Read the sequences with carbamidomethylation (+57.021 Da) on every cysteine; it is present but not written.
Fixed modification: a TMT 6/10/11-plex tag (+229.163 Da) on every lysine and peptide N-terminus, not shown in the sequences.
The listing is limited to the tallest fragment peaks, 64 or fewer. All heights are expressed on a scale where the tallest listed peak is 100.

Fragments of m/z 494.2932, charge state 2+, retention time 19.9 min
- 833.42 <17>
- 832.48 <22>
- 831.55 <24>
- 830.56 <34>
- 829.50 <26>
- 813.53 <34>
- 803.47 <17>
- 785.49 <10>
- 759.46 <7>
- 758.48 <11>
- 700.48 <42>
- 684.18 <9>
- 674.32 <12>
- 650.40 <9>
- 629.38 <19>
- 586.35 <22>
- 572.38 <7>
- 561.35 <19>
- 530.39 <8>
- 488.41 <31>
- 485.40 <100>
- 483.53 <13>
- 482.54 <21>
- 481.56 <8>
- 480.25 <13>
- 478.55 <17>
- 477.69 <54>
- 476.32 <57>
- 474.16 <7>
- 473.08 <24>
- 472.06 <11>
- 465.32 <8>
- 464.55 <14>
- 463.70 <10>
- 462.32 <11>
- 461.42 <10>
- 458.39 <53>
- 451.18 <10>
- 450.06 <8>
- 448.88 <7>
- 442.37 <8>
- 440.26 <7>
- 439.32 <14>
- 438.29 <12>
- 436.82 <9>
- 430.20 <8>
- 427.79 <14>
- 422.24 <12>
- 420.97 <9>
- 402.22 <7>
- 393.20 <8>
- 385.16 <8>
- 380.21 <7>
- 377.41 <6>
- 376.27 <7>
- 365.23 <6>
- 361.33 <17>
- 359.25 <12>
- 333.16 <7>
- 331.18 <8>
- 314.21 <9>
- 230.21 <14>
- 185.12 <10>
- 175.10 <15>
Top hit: GQDVALR (prob. 0.35) / ENGVALR (prob. 0.20)
Another sequence also explains some of the peaks.
Observed mass: 986.572 Da
Labelled peaks (best match):
- 833.42 <17> ?
- 832.48 <22> ?
- 831.55 <24> ?
- 830.56 <34> ?
- 829.50 <26> ?
- 813.53 <34> b6
- 803.47 <17> ?
- 785.49 <10> ?
- 759.46 <7> ?
- 758.48 <11> ?
- 700.48 <42> b5
- 684.18 <9> ?
- 674.32 <12> ?
- 650.40 <9> ?
- 629.38 <19> b4
- 586.35 <22> ?
- 572.38 <7> ?
- 561.35 <19> ?
- 530.39 <8> b3
- 488.41 <31> ?
- 485.40 <100> precursor-18(2+)
- 483.53 <13> ?
- 482.54 <21> ?
- 481.56 <8> ?
- 480.25 <13> ?
- 478.55 <17> ?
- 477.69 <54> ?
- 476.32 <57> ?
- 474.16 <7> ?
- 473.08 <24> ?
- 472.06 <11> ?
- 465.32 <8> ?
- 464.55 <14> ?
- 463.70 <10> ?
- 462.32 <11> ?
- 461.42 <10> ?
- 458.39 <53> y4
- 451.18 <10> ?
- 450.06 <8> ?
- 448.88 <7> ?
- 442.37 <8> ?
- 440.26 <7> ?
- 439.32 <14> ?
- 438.29 <12> ?
- 436.82 <9> ?
- 430.20 <8> ?
- 427.79 <14> ?
- 422.24 <12> ?
- 420.97 <9> ?
- 402.22 <7> ?
- 393.20 <8> ?
- 385.16 <8> ?
- 380.21 <7> ?
- 377.41 <6> ?
- 376.27 <7> ?
- 365.23 <6> ?
- 361.33 <17> ?
- 359.25 <12> y3
- 333.16 <7> ?
- 331.18 <8> ?
- 314.21 <9> ?
- 230.21 <14> ?
- 185.12 <10> ?
- 175.10 <15> y1

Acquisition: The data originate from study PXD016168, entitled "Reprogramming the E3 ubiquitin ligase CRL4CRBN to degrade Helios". organism=Homo sapiens. Recorded for this sample: run type: fraction series; strain: Jurkat; material: cells; health: T-cell acute lymphoblastic leukemia cell line; time: 4 hours; tmt channels: vehicle (DMSO) x3, ALV1 1 µM, ALV2 1 µM; fraction: 13. Peptides were generated by digestion with trypsin. Note that the data were acquired on Orbitrap Fusion Lumos with CID fragmentation. The fragment scans are low resolution (about ±0.5 m/z).